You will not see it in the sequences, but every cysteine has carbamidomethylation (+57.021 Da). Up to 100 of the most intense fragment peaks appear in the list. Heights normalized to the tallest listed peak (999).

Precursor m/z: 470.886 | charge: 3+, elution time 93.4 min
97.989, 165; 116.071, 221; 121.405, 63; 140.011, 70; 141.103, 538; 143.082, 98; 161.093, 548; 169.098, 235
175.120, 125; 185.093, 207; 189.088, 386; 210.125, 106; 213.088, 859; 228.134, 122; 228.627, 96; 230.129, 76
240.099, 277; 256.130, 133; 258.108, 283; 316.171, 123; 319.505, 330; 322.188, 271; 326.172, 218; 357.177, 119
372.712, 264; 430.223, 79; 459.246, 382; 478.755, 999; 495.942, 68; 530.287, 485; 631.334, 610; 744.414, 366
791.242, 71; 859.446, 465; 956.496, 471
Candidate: TSS(+79.97)VPDLTAHFR (prob. 0.60); else TS(+79.97)SVPDLTAHFR (prob. 0.30); else T(+79.97)SSVPDLTAHFR (prob. 0.10)
Positional isomers that this scan does not fully resolve.
From protein: Uncharacterized protein (CELE_R13H4.2, A5Z2W3)
Position in protein: 34-45
Species: Caenorhabditis elegans
Observed mass: 1409.636 Da
Marked peaks for the first candidate:
- a2, 161.093
- y1, 175.120
- int. PD-CO, 185.093
- b2, 189.088
- int. PD, 213.088
- y3 2+, 230.129
- b3-H3PO4, 258.108
- y5 2+, 316.171
- y2, 322.188
- int. PDL, 326.172
- b4-H3PO4, 357.177
- y6 2+, 372.712
- y7 2+, 430.223
- y3, 459.246
- y8 2+, 478.755
- y4, 530.287
- y5, 631.334
- y6, 744.414
- y7, 859.446
- y8, 956.496

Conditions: The sample analysed here came from Caenorhabditis elegans. Recorded for this sample: material: whole animals, neuronal proteins labelled by TurboID; genotype: pan-neuronal pkc-1(A160E) gain of function; pan-neuronal TurboID; time: young adult; extract: streptavidin-enriched proteins, phosphopeptides. Protease used: trypsin. Recorded with HCD fragmentation (instrument: Q Exactive HF).